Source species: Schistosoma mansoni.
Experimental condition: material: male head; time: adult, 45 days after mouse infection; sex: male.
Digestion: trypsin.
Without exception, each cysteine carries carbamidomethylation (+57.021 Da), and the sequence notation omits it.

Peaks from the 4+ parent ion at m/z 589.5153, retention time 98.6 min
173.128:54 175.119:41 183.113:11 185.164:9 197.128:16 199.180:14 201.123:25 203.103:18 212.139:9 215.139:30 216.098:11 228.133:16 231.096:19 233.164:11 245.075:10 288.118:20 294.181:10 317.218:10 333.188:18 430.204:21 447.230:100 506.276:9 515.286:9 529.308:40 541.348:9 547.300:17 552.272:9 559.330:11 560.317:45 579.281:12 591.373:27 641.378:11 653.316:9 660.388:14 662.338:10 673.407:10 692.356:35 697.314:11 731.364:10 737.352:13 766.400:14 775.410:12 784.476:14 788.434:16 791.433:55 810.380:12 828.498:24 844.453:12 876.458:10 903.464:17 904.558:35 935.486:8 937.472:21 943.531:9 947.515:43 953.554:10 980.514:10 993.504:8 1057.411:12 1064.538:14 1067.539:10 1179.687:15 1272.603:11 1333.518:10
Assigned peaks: 447.230 y4, 560.317 y5, 175.119 y1, 430.204 y4-NH3, 333.188 y3, 788.434 y7, 1057.411 b9-H2O, 245.075 b2, 673.407 y6, 1333.518 b11
Rank 1: EDYDAHKTDEEYADLLNSAR
Probability correct: 90%
Chemical formula: C99H147N27O40 | Explained intensity: 24% | Bond coverage: 8 of 19 | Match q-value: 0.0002 | Residues the ladder does not order: E1-D2, Y3-E11, Y12-A13, S18-A19